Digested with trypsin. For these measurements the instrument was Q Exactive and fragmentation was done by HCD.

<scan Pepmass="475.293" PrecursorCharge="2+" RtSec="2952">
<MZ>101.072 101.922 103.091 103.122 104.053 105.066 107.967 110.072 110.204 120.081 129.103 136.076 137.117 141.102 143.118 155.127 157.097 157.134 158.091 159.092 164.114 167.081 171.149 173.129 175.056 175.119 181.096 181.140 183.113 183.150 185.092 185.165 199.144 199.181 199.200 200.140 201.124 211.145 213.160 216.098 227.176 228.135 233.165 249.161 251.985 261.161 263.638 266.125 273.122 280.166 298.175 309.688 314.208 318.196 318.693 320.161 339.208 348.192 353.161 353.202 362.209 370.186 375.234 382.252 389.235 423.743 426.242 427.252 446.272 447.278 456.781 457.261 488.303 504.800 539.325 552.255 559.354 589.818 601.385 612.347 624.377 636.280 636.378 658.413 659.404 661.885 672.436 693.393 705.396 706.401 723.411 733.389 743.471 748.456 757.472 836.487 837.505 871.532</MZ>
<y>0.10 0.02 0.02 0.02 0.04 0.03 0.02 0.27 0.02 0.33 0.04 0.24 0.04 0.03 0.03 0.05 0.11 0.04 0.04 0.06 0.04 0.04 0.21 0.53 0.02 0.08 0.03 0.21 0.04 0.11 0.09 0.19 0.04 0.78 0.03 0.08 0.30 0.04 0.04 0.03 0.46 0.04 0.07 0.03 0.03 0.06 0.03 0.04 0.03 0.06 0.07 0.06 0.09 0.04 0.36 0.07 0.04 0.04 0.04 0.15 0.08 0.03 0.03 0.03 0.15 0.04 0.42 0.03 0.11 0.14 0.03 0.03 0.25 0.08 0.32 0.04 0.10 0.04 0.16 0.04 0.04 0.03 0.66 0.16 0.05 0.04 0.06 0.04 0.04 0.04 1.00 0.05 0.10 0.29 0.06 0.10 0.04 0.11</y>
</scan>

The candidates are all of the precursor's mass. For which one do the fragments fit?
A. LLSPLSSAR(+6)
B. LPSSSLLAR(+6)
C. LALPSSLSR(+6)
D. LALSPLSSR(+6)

The answer is A.

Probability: 99%
What each peak is: internal SP-CO (157.097), y1-NH3 (164.114), internal SP-H2O (167.081), internal LS-CO (173.129), y1 (181.140), internal LS-H2O (183.113), internal PL-CO (183.150), internal SP (185.092), a2 (199.181), internal LS (201.124), internal PL (211.145), b2 (227.176), y5-H2O^2+ (261.161), internal LSP-H2O (280.166), internal LSP (298.175), y6-H2O^2+ (309.688), b3 (314.208), y6^2+ (318.693), y3 (339.208), y7-H2O^2+ (353.202), y7^2+ (362.209), y4 (426.242), y5 (539.325), y6 (636.378), y7-H2O (705.396), y7 (723.411)